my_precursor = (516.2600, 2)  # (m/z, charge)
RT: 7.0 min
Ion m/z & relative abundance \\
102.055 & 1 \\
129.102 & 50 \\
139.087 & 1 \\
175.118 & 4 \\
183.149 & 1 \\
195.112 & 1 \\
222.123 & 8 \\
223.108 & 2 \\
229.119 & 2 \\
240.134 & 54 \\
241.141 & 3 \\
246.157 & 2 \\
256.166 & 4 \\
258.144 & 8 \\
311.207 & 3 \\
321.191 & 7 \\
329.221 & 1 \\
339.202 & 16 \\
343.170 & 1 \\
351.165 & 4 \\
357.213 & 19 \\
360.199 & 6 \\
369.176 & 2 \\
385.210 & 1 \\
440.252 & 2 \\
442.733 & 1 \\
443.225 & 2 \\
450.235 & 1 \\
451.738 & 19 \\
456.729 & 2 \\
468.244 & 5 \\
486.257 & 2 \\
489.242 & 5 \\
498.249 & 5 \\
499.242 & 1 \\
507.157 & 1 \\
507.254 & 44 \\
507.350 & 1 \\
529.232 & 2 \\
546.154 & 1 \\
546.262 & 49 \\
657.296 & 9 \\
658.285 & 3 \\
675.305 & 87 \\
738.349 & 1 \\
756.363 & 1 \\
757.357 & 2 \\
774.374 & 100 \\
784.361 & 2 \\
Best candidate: EKVEGENAR (0.99)
PTMs: none
Monoisotopic mass: 1030.5043 Da
Mass error: +1.1 ppm
Intensity explained: 80%
Bond coverage: 8 of 8
Protein match: Uncharacterized protein (Amuc_0126, B2ULS6)
Observed mass: 1030.505 Da
Residues the ladder does not order: none
Peak assignments: 102.055: a1, 175.118: y1, 229.119: int VE, 240.134: b2-H2O, 246.157: y2, 258.144: b2, 329.221: a3, 339.202: b3-H2O, 343.170: y3-NH3, 357.213: b3, 360.199: y3, 442.733: y8-H2O 2+, 443.225: y8-NH3 2+, 451.738: y8 2+, 468.244: b4-H2O, 486.257: b4, 489.242: y4, 507.254: prec-H2O 2+, 529.232: y5-NH3, 546.262: y5, 657.296: y6-H2O, 658.285: y6-NH3, 675.305: y6, 756.363: y7-H2O, 774.374: y7

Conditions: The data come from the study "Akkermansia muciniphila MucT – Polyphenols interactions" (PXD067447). Biological source: Akkermansia muciniphila ATCC BAA-835. Protein cleavage by trypsin. Mass spectrometer Orbitrap Exploris 480, fragmentation HCD.